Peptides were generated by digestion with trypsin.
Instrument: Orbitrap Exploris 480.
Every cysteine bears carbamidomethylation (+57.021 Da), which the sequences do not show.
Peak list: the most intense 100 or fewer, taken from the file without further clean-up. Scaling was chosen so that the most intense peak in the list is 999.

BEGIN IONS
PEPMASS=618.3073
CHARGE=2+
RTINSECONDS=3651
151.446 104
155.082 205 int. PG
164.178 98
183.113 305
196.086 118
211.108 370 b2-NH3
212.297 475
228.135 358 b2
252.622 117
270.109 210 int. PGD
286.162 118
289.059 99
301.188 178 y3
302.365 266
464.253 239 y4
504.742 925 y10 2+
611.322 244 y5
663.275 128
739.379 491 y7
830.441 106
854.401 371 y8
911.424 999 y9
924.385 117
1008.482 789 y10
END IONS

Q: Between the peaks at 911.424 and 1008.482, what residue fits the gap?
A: The gap amounts to 97.058; the matching residue is proline (P) at residue mass 97.053.

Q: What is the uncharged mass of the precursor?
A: From (m/z − 1.00728) × 2 we get 1234.600 Da.

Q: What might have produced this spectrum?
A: {"LNPGDGAFYGPK": "99%"}